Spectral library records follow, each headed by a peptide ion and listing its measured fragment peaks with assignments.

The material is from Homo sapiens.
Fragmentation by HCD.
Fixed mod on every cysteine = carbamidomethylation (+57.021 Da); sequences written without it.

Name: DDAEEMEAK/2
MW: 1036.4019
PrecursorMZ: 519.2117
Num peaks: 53
129.104 4 y1-18
130.088 2 y1-17
147.114 5 y1
149.047 10
159.078 4
167.057 24
168.058 1
173.094 3
185.058 28
187.074 1
201.089 8
203.051 1
203.068 19 a2
218.152 15 y2
223.067 4
225.046 3
231.064 38 b2
239.098 8
256.095 3
259.096 1
261.093 3
274.107 3 a3
276.169 16
281.053 10
283.033 3
284.089 2 b3-18
299.065 100
302.101 9 b3
329.185 6 y3-18
330.133 4 int AEE
344.980 21
347.197 6 y3
355.074 1
359.032 16
370.691 12
372.127 3 int EEM-18
385.140 2
390.137 1 int EEM
415.042 20
431.144 1 b4
443.165 1
466.691 1
478.238 10 y4
589.269 5 y5-18
607.283 25 y5
643.324 3
700.306 1
718.312 7 y6-18
736.326 26 y6
740.375 5
771.345 1
807.364 34 y7
932.368 1
Conf.: 0.99

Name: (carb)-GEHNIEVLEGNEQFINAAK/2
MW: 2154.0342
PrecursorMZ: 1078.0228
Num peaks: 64
110.071 13 imm H
120.081 15 imm F
129.102 16 y1-18
130.086 8 y1-17
147.113 20 y1
167.093 63
186.087 12 int NA
218.150 25 y2
228.134 7 int NI
252.110 7 int HN
257.124 9 int NAA
289.187 30 y3
299.172 11 int INA
301.115 10 int EGN
309.131 16
324.131 8
363.141 41 int EHN-18
375.203 7 int FIN
381.152 63 int EHN
386.203 15 y4-17
403.230 62 y4
412.146 8
429.089 19
438.174 11
444.619 7
467.200 21
495.195 100
516.314 31 y5
537.241 12
558.214 7
580.284 20
608.279 52
618.287 7 b11^2
663.383 24 y6
682.809 25 b12^2
688.267 7
705.290 7 b6-18
706.278 8 b6-17
723.306 73 b6
738.323 7 b13-17^2
747.336 7
791.442 14 y7
794.381 13 a7
804.365 7 b7-18
805.349 10 b7-17
818.369 7
820.372 12 b14^2
822.376 71 b7
878.441 8
935.461 45 b8
984.994 9
1064.504 39 b9
1091.549 28 y10
1121.526 10 b10
1220.591 19 y11
1235.567 9 b11
1333.676 26 y12
1364.610 14 b12
1432.748 10 y13
1492.667 11 b13
1547.772 15
1639.735 7 b14
1660.851 7
1774.906 7
Conf.: 0.99

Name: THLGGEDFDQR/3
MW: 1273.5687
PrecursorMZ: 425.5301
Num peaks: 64
110.071 7 imm H
112.088 1 imm R-17
116.071 2
120.081 73 imm F
121.597 1
123.638 1
129.102 4
130.050 3
134.047 1
136.076 3
140.582 1
147.113 3
158.093 2 y1-17
167.093 3
169.133 2
175.119 15 y1
187.071 3 int GE
191.118 9
195.088 4
197.130 2
201.124 3
217.098 2
222.087 2
235.087 2
235.107 16
239.114 32 b2
244.092 2 int DQ
255.045 2
269.122 2
283.140 4 y4^2
285.167 3 y2-18
286.152 15 y2-17
303.177 100 y2
309.183 2
317.217 3
336.166 5
346.182 2
352.198 27 b3
401.179 3 y3-17
409.221 4 b4
418.205 45 y3
420.725 2
421.218 2
421.456 2
438.249 3 a5
448.230 3 b5-18
450.808 2
457.205 2
462.803 2
463.306 11
466.240 13 b5
467.237 3
496.271 3
518.826 5
565.274 23 y4
567.297 4
577.272 2 b6-18
595.285 16 b6
615.402 2
637.282 3
680.298 11 y5
692.298 5 b7-18
710.309 25 b7
715.471 9
Conf.: 0.99

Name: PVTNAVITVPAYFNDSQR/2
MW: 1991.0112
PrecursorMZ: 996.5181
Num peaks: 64
120.081 7 imm F
129.102 9
147.113 5
157.134 8
169.134 9 a2
175.119 7 y1
185.129 12
185.165 5
197.129 10 b2
244.093 5
285.157 6 int NAV
287.135 9 int TNA
298.177 12 b3
298.213 15
328.189 7
386.204 7 int VTNA
390.209 10 y3
412.218 10 b4
455.264 7 a5
465.246 5 b5-18
466.231 8 b5-17
483.257 36 b5
498.266 5
512.307 4
542.286 4
554.334 7 a6
565.303 8 b6-17
569.304 5
582.326 32 b6
640.336 5
641.345 6
678.382 5 b7-17
695.411 10 b7
742.453 6
764.429 5
766.353 4 y6
778.449 11 b8-18
779.443 6
819.413 4
819.910 5
827.395 5
855.556 7
862.409 50
877.517 8 b9-18
988.465 5
991.451 12
1016.557 5
1030.605 5
1097.503 100 y9
1104.536 7
1196.578 19 y10
1197.713 35
1219.571 13
1297.623 47 y11
1318.633 6
1319.619 5
1374.693 9
1375.670 5
1410.706 46 y12
1509.778 19 y13
1511.757 6
1580.788 5
1615.845 6
1694.824 4
Conf.: 0.99

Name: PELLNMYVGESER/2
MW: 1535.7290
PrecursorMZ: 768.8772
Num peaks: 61
136.077 2 imm Y
167.083 2
175.120 13 y1
199.109 35 a2
199.181 3 int LL-28
215.140 5 int EL-28
227.104 100 b2
227.177 2 int LL
228.136 3 int LN
231.098 1
243.135 4 int EL
246.093 1 int NM
279.100 2
296.126 2
304.165 2 y2
312.194 2 a3
340.189 83 b3
341.221 2 int LLN
374.171 3 y3-17
391.197 15 y3
409.158 3 int NMY
409.212 8
425.280 10 a4
437.206 2
453.274 13 b4
454.232 3
455.163 2
462.232 2
520.240 5 y4
522.299 12
550.292 17 b5-17
560.237 3 y5-17
567.321 6 b5
568.247 2
577.262 41 y5
622.362 7
635.329 2
652.347 6
674.313 6
676.331 34 y6
681.335 4 b6-17
698.355 6 b6
750.866 2
751.371 2
759.874 2 parent-18^2
760.366 4 parent-17^2
816.401 2
839.395 61 y7
844.416 3
861.420 2 b7
970.437 42 y8
1067.460 7 y9-17
1084.481 83 y9
1095.450 2
1180.541 2 y10-17
1197.566 45 y10
1208.539 3
1293.634 2 y11-17
1310.653 33 y11
1422.683 2
1439.693 10 y12
Conf.: 0.99